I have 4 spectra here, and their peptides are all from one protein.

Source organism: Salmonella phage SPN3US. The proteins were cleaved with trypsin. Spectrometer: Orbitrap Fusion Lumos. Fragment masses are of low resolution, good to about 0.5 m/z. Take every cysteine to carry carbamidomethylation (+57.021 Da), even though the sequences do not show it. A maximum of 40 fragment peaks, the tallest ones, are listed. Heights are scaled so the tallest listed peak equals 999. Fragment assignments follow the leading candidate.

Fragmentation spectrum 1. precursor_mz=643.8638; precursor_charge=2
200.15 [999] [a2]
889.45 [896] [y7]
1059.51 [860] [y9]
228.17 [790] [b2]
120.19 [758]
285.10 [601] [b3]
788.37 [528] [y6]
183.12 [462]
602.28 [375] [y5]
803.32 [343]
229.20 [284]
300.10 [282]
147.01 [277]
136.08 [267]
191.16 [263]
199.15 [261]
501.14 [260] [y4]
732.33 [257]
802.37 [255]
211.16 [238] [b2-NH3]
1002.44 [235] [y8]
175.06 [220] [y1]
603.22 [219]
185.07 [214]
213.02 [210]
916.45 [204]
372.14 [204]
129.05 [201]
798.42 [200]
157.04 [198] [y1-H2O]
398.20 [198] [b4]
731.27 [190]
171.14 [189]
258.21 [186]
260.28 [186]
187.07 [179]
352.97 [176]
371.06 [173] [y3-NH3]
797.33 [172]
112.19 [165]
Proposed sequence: NLGLTWTLNVR 99%

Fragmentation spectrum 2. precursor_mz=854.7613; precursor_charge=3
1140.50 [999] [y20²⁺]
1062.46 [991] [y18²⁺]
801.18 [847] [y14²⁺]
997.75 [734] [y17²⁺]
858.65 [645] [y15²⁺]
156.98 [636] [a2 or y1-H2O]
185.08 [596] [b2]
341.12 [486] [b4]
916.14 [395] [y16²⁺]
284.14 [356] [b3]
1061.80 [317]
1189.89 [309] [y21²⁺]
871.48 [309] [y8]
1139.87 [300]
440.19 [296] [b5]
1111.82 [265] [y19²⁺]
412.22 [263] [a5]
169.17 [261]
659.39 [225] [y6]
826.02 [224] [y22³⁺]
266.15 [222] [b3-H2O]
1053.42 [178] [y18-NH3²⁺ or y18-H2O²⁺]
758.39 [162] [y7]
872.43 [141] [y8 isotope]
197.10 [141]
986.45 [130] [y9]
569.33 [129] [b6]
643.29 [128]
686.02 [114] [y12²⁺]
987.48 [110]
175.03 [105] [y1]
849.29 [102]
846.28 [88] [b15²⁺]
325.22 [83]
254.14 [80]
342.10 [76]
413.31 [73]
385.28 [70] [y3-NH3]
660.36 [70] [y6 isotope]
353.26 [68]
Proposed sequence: SPVGVEYDDTERLDDLVSAVNIR 99%

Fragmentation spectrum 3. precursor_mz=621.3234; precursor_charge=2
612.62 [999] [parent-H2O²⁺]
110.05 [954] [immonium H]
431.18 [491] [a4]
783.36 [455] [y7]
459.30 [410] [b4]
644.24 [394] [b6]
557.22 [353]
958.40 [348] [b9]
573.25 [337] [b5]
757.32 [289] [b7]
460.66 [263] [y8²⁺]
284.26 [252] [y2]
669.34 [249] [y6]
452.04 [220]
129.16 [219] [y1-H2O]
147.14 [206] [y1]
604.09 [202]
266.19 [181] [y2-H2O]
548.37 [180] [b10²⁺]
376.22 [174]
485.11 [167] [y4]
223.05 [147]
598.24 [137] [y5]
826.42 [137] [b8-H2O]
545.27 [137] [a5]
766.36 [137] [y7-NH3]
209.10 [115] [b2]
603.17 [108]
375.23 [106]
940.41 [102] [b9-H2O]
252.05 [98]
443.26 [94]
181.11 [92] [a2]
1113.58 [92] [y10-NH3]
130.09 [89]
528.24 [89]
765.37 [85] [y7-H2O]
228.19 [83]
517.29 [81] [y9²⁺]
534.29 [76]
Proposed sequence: (pyro)-QPLHNALSNHK 99%

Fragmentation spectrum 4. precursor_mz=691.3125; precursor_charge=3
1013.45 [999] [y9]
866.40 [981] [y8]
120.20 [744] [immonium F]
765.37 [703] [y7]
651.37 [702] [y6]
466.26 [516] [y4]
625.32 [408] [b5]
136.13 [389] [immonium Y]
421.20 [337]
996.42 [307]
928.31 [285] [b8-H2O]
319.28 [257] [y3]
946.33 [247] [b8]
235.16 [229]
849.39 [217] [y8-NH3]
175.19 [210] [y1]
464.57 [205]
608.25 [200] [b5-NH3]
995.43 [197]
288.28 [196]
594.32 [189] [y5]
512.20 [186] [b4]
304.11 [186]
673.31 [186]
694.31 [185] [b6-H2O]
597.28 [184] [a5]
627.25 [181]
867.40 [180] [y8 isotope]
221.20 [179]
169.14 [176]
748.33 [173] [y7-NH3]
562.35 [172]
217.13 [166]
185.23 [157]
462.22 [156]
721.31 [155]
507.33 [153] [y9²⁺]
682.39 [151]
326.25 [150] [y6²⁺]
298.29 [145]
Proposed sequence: YSM(ox)NISM(ox)SLFTNGQFSGR 99%

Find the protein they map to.
Putative major capsid protein (SPN3US_0075, G5DEG8).

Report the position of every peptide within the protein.
NLGLTWTLNVR (140-150), QPLHNALSNHK (203-213), YSMNISMSLFTNGQFSGR (376-393), SPVGVEYDDTERLDDLVSAVNIR (474-496).

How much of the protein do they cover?
The protein has 766 residues and they cover 63 of them (8%).